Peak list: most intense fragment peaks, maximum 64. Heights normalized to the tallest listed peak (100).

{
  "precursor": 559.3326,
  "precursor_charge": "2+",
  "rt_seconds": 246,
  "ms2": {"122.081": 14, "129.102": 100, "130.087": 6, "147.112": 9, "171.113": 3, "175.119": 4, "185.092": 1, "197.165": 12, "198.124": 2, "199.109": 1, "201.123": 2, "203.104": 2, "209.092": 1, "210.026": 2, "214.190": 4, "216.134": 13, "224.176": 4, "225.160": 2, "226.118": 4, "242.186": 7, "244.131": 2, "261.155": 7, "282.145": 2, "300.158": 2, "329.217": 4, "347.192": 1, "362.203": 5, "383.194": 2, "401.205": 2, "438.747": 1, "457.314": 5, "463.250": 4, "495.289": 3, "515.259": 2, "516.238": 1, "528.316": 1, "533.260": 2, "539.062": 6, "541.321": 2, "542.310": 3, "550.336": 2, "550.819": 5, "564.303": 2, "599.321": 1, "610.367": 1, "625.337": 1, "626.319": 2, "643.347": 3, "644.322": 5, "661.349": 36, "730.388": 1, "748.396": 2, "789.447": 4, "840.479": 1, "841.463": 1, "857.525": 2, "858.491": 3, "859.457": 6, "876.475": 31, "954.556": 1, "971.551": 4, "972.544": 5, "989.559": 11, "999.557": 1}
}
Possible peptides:
* KISKPTTTNK (confidence 99%)
Calculated monoisotopic mass: 1116.6503 Da; Error: +0.3 ppm; Backbone bonds with an ion: 9 of 9; Observed mass: 1116.651 Da
Identified fragments:
- 129.102: y1-18
- 130.087: y1-17
- 147.112: y1
- 171.113: int PT-28
- 185.092: int TT-18
- 198.124: int SK-18
- 199.109: int PT
- 201.123: int IS
- 203.104: int TT
- 214.190: a2
- 216.134: int SK
- 224.176: b2-18
- 225.160: b2-17
- 242.186: b2
- 244.131: y2-17
- 261.155: y2
- 329.217: b3
- 362.203: y3
- 401.205: int PTTT
- 438.747: y8^2
- 457.314: b4
- 463.250: y4
- 495.289: y9^2
- 550.819: precursor-17^2
- 564.303: y5
- 643.347: y6-18
- 644.322: y6-17
- 661.349: y6
- 789.447: y7
- 840.479: b8-17
- 859.457: y8-17
- 876.475: y8
- 971.551: b9
- 972.544: y9-17
- 989.559: y9

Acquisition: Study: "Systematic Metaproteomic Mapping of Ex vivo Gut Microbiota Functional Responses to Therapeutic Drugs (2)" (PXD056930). Sample conditions: organism: human gut metagenome; material: feces (ex vivo cultured gut microbiota). Proteins were cut into peptides with trypsin. Fragment spectra were generated by HCD and measured on Orbitrap Exploris 480.